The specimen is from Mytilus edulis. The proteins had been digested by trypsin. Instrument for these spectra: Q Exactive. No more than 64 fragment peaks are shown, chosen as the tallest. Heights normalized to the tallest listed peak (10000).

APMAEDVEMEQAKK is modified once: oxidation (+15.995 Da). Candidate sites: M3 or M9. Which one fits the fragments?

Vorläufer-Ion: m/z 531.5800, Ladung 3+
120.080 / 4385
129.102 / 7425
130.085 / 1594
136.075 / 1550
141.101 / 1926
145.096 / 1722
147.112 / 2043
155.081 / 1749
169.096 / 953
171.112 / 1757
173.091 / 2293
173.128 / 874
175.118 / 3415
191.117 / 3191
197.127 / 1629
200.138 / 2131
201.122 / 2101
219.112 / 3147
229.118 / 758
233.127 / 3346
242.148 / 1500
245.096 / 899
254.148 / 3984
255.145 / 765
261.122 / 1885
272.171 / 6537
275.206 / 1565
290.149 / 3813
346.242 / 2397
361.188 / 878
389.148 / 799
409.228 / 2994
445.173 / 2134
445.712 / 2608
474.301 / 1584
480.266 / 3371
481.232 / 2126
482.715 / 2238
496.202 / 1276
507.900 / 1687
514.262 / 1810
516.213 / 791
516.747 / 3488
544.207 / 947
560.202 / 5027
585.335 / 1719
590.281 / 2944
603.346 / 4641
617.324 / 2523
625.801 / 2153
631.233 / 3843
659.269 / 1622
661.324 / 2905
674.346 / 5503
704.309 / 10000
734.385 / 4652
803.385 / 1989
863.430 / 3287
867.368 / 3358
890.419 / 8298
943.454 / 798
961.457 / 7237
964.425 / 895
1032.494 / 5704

M3 is the site: APM[+15.9949]AEDVEMEQAKK. Putting the modification on M3 matches b6+ at 631.233, y6+ at 734.385 and y7+ at 863.430; putting it on M9 does not.

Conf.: almost certain, 99%
Annotated peaks: {"y1+": 147.112, "y2+": 275.206, "y3+": 346.242, "y4+": 474.301, "y5+": 603.346, "y6+": 734.385, "y7+": 863.430, "y13+++": 507.900, "b2+": 169.096, "b5+": 516.213, "b6+": 631.233, "y1-H2O+": 129.102, "y1-NH3+": 130.085, "y5-H2O+": 585.335, "y12-NH3++": 704.309, "a2+": 141.101, "int(MEQ)": 389.148, "int(PM[+15.9949]AE)": 445.173, "int(PM[+15.9949]AED)": 560.202, "int(PM[+15.9949]AEDV)": 659.269}
Probable second peptide in the scan: ATVAAFAASEGHAHPR (3+, m/z 531.60): b2+ 173.091, y1+ 175.118, y2+ 272.171, y3+ 409.228, y4+ 480.266, y5+ 617.324, y6+ 674.346, y7+ 803.385, y8+ 890.419, y9+ 961.457, y10+ 1032.494